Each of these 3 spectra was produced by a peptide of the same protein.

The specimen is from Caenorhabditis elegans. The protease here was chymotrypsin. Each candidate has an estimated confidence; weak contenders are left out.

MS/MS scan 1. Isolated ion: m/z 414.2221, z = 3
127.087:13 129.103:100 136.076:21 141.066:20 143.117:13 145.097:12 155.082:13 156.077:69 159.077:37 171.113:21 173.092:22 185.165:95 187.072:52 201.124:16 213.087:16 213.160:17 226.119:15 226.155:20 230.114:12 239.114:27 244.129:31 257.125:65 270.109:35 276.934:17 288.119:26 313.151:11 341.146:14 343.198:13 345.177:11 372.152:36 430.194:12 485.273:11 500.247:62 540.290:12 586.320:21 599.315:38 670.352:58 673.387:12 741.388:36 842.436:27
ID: VLGETAAVKDTH
Conf.: confident
Explained peaks: 156.077 [y1], 257.125 [y2], 372.152 [y3], 500.247 [y4], 599.315 [y5], 670.352 [y6], 741.388 [y7], 842.436 [y8], 213.160 [b2], 239.114 [y2-H2O], 185.165 [a2], 143.117 [int LG-CO], 145.097 [int TA-CO], 155.082 [int TA-H2O], 159.077 [int GE-CO], 171.113 [int LG], 173.092 [int TA], 187.072 [int GE], 244.129 [int KD], 270.109 [int GET-H2O], 288.119 [int GET], 343.198 [int VKD], 345.177 [int KDT]

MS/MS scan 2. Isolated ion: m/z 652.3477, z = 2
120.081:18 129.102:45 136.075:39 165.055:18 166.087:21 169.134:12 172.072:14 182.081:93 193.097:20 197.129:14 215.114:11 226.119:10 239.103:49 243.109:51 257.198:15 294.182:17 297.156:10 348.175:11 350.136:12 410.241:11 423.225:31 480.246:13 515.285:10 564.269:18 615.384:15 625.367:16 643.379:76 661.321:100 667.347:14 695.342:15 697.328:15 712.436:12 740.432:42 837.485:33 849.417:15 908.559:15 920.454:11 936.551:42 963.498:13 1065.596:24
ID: KKGETVPPVEGY
Conf.: confident
Explained peaks: 182.081 [y1], 239.103 [y2], 564.269 [y5], 661.321 [y6], 257.198 [b2], 643.379 [b6], 740.432 [b7], 837.485 [b8], 936.551 [b9], 1065.596 [b10], 350.136 [y3-H2O], 625.367 [b6-H2O], 410.241 [b8-H2O++], 615.384 [a6], 712.436 [a7], 908.559 [a9], 169.134 [int VP-CO], 197.129 [int VP], 294.182 [int VPP], 423.225 [int PPVE], 480.246 [int PPVEG], 136.075 [immonium Y]

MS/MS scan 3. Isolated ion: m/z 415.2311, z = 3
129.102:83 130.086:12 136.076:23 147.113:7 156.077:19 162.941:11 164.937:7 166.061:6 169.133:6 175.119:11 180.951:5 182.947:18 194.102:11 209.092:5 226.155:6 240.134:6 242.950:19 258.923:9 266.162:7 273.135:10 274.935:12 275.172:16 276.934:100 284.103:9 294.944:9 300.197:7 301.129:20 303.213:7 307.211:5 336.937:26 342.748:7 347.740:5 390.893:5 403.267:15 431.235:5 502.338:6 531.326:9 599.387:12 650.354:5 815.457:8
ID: YHKDTPVKGAK
Conf.: confident
Explained peaks: 147.113 [y1], 275.172 [y3], 403.267 [y4], 502.338 [y5], 599.387 [y6], 300.197 [y6++], 815.457 [y8], 301.129 [b2], 129.102 [y1-H2O], 130.086 [y1-NH3], 273.135 [a2], 136.076 [immonium Y]

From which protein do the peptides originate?
Dolichyl-diphosphooligosaccharide--protein glycosyltransferase 48 kDa subunit (ostb-1, P45971).

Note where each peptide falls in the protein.
VLGETAAVKDTH (25-36), KKGETVPPVEGY (292-303), YHKDTPVKGAK (426-436).

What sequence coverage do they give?
Coverage: 35 of 445 residues, 8%.